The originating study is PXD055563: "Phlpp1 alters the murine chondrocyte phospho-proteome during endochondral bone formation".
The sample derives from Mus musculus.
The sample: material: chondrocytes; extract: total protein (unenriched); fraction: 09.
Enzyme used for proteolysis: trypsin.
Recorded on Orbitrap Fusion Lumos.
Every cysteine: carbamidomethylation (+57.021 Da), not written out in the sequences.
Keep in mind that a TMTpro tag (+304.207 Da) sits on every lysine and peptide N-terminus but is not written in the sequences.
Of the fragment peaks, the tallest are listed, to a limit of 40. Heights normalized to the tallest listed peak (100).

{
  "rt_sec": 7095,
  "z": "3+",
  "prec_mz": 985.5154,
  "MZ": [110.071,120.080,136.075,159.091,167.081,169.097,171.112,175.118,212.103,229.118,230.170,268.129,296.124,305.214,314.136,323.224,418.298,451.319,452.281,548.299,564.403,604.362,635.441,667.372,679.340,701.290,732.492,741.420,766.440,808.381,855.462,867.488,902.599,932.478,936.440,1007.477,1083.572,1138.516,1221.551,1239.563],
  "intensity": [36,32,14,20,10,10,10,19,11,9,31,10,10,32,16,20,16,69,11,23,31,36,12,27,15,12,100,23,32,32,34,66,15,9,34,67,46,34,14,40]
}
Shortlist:
  QDMEQAMTPSEMANALGLPALK	secure
Formula: C114[13C]14H214N28[15N]4O40S3
Monoisotopic mass: 2953.5208 Da
Bond coverage: 13 of 21
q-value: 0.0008
Source protein: ADP-ribosylation factor-like protein 1 (Arl1, P61211)
Residues: 128-149
Protein's organism: Mus musculus
Neutral mass: 2953.524 Da
Order not shown by the fragments: Q1-D2, P9-S10, E11-L16, G17-L18
Explained peaks: internal PA 169.097, internal LG 171.112, internal PSE-H2O 296.124, cleaved tag 305.214, internal PSE 314.136, y1+ 451.319, b2+ 548.299, y2+ 564.403, y3+ 635.441, b3+ 679.340, y4+ 732.492, y12++ 766.440, b4+ 808.381, y6+ 902.599, b5+ 936.440, b6+ 1007.477, b7+ 1138.516, b8-H2O+ 1221.551, b8+ 1239.563